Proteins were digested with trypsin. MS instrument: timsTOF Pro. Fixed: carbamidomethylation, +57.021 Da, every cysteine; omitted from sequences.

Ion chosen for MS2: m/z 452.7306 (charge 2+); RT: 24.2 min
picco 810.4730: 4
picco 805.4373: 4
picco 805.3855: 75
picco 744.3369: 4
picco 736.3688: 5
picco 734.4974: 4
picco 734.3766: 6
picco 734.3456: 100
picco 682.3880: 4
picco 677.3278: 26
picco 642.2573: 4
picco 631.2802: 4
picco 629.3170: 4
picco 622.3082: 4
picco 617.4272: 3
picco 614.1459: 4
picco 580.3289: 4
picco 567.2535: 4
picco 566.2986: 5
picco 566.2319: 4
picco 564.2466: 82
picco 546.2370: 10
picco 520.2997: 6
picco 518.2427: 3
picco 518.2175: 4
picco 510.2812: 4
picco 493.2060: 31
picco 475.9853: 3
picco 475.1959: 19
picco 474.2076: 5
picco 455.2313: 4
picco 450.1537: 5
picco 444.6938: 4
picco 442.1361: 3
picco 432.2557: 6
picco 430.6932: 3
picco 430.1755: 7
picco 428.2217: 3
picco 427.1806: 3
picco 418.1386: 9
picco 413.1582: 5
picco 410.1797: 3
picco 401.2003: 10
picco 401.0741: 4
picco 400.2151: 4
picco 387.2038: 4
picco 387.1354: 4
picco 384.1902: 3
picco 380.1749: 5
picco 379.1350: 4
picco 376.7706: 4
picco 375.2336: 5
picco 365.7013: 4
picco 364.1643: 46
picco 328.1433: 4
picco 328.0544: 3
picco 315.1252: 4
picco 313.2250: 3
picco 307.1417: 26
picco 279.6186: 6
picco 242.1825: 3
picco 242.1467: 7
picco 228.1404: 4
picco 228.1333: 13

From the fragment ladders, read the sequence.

At charge 2+, a precursor m/z of 452.7306 gives a neutral mass of 903.447 Da.

y ladder (C-terminus first), start = water + proton (19.018):
y2 307.1417: +288.1239 = a gap consistent with C(+57.02) + K
y3 364.1643: +57.0226 = G
y4 493.2060: +129.0417 = E
y5 564.2466: +71.0406 = A
y6 677.3278: +113.0812 = L/I
y7 734.3456: +57.0178 = G
y8 805.3855: +71.0399 = A
Going from the last y ion to the whole peptide (MH+): 99.07 = V

These singly charged ions give only part of the sequence: VAGLAEG<288.1239>. L stands for leucine or isoleucine, which have the same mass.

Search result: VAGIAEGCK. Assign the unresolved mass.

288.1239: C[Carbamidomethyl]K, 288.126 by calculation
The whole peptide comes to 903.448 Da, against 903.447 measured.

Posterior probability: 0.99
Assignments:
307.1417,y2+
364.1643,y3+
493.2060,y4+
564.2466,y5+
677.3278,y6+
734.3456,y7+
805.3855,y8+
228.1333,b3+
475.1959,y4-H2O+
546.2370,y5-H2O+
418.1386,internal-AEGC